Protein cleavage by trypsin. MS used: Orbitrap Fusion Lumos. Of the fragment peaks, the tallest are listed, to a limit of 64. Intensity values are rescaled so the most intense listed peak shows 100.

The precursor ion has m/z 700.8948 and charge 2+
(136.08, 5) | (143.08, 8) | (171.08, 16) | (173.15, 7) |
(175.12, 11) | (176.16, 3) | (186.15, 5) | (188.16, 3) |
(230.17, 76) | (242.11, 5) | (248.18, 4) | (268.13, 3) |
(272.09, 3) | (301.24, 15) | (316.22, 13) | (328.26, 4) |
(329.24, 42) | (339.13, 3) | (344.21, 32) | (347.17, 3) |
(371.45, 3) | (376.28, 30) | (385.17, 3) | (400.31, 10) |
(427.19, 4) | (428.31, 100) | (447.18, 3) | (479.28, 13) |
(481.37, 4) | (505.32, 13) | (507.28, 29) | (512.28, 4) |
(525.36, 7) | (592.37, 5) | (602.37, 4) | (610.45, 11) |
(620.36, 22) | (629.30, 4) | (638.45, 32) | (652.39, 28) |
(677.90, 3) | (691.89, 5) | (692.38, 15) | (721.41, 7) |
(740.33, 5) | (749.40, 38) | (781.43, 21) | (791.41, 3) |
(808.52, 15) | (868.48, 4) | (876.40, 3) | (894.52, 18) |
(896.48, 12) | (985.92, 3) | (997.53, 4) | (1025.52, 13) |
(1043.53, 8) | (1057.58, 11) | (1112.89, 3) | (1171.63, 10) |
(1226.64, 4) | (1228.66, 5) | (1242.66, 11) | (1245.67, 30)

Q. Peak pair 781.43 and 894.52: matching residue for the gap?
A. Measured gap 113.09 versus residue mass 113.08: a match to leucine or isoleucine (L/I).

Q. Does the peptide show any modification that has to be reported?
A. Yes: a TMT 6/10/11-plex tag on the N-terminus and a TMT 6/10/11-plex tag on K7.

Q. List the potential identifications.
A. {"(+229.16)-NYLEFEK(+229.16)": "99%"}

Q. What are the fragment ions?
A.
230.17	whole tag
749.40	b4
344.21	b1
376.28	y1
507.28	b2
652.39	y3
620.36	b3
781.43	y4
894.52	y5
692.38	p-NH3++
505.32	y2
479.28	a2
1025.52	b6
316.22	a1
896.48	b5
1057.58	y6
721.41	a4
691.89	p-H2O++
592.37	a3
136.08	immonium Y
997.53	a6
868.48	a5

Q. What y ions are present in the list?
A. y1, y2, y3, y4, y5 and y6.

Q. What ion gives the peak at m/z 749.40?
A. Assignment for m/z 749.40: b4, i.e. the first 4 residues (NYLE), charge 1+.

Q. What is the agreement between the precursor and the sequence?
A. Computed m/z 700.8949, giving -0.2 ppm error.

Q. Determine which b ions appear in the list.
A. b1, b2, b3, b4, b5 and b6.